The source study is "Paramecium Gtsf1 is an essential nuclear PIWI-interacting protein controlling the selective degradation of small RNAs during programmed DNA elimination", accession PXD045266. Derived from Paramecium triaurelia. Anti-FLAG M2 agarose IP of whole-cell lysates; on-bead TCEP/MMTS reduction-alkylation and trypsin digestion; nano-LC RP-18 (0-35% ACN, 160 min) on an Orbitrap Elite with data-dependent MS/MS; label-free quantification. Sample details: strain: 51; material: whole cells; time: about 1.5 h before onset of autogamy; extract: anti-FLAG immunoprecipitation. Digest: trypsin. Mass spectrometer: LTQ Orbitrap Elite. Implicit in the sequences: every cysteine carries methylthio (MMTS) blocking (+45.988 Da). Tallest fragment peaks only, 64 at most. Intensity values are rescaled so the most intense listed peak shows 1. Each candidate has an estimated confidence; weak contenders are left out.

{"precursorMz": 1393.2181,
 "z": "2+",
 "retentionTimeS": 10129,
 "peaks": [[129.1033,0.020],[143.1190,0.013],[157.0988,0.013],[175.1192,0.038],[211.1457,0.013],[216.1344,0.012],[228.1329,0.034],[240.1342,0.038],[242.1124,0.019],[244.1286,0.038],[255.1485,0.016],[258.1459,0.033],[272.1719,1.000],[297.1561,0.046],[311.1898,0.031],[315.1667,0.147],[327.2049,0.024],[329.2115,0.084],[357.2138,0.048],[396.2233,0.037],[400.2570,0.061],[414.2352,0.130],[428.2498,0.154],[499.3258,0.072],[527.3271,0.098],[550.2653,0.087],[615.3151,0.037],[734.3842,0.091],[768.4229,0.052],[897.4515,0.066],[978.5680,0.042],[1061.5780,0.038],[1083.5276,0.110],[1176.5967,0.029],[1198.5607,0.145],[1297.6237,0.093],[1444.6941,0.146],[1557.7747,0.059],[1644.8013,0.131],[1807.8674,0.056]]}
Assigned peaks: 175.1192 -> y1, 272.1719 -> y2, 550.2653 -> y4, 734.3842 -> y6, 897.4515 -> y7, 1083.5276 -> y8, 1198.5607 -> y9, 1297.6237 -> y10, 1444.6941 -> y11, 1557.7747 -> y12, 1644.8013 -> y13, 1807.8674 -> y14, 258.1459 -> b3, 357.2138 -> b4, 428.2498 -> b5, 527.3271 -> b6, 768.4229 -> b9, 978.5680 -> b11, 255.1485 -> y2-NH3, 240.1342 -> b3-H2O, 400.2570 -> a5, 499.3258 -> a6, 129.1033 -> internal-GV-CO, 157.0988 -> internal-GV, 211.1457 -> internal-PL, 228.1329 -> internal-GVA, 242.1124 -> internal-GPS, 244.1286 -> internal-SGV, 315.1667 -> internal-SGVA, 327.2049 -> internal-GVAV
Best hit: LSGVAVGPSPLYSLFVDWYAIYDPR, almost certain, 99%
Monoisotopic mass: 2784.4163 Da
Mass error: +1.9 ppm
Bond coverage: 17 of 24
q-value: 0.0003
Observed mass: 2784.422 Da